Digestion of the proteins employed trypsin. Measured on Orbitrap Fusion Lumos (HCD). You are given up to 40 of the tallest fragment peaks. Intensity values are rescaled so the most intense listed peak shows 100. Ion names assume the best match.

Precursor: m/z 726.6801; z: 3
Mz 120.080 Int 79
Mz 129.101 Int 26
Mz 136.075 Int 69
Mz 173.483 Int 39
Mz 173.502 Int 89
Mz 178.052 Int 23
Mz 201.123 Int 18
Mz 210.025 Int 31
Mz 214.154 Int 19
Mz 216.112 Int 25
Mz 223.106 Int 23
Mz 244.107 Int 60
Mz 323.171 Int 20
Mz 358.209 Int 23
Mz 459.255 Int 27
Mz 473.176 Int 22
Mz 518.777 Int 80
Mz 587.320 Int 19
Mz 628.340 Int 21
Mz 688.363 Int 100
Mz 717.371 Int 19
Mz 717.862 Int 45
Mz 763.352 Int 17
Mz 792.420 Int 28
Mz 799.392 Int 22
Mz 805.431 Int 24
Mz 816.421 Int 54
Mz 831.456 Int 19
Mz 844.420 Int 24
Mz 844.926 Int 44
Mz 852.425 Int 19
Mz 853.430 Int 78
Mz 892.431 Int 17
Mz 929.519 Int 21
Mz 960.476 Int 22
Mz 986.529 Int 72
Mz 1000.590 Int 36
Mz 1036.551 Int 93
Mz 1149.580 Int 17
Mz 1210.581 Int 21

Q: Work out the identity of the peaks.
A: 688.363 is y7 | 120.080 is immonium F | 853.430 is y16 2+ | 986.529 is y10 | 136.075 is immonium Y | 244.107 is b2 | 816.421 is y8 | 844.926 is y16-NH3 2+ | 459.255 is y5 | 129.101 is y1-H2O | 216.112 is a2 | 844.420 is y16-H2O 2+ | 358.209 is y4 | 799.392 is y8-NH3 | 473.176 is b4 | 929.519 is y9 | 323.171 is int PPQ | 587.320 is y6 | 1149.580 is y11

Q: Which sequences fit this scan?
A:
1) GWNDPPQFSYGLQTQTGGPK, 99%

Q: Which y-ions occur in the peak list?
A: y4, y5, y6, y7, y8, y9, y10, y11 and y16.

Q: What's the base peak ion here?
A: The peak at m/z 688.363 is y7: the last 7 residues (TQTGGPK), charge 1+.

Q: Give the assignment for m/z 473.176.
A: The peak at m/z 473.176 belongs to b4, i.e. the first 4 residues (GWND), charge 1+.